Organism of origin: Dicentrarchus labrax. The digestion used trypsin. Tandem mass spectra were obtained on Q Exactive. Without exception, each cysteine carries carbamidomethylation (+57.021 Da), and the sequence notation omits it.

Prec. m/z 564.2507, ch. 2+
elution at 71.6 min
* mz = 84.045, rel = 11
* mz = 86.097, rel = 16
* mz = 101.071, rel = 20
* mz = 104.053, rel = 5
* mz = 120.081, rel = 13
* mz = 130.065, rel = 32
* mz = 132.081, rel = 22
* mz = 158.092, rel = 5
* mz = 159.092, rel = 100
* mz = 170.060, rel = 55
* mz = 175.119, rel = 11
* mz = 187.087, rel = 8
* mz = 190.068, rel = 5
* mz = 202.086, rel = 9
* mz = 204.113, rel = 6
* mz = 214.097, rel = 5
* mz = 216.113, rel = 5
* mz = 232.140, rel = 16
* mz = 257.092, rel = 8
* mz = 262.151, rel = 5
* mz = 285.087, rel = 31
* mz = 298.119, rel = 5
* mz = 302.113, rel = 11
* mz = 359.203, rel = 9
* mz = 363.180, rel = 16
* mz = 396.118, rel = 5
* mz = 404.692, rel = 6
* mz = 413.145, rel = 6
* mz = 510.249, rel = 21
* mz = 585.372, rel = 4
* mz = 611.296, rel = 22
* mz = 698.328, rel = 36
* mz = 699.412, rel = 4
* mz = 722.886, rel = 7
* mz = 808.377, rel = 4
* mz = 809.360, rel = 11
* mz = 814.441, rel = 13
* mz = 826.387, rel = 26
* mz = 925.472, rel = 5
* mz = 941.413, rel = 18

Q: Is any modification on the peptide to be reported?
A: No.

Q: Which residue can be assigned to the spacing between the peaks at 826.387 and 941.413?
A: Peak-to-peak difference 115.026; matches aspartate (D), residue mass 115.027.

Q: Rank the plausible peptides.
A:
#1 WDQSTFMGR	0.99

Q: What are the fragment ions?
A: 84.045 immonium Q-NH3; 101.071 immonium Q; 104.053 immonium M; 120.081 immonium F; 158.092 y1-NH3; 159.092 immonium W; 175.119 y1; 232.140 y2; 302.113 b2; 363.180 y3; 404.692 y7-H2O^2; 413.145 b3-NH3; 510.249 y4; 611.296 y5; 698.328 y6; 808.377 y7-H2O; 809.360 y7-NH3; 826.387 y7; 941.413 y8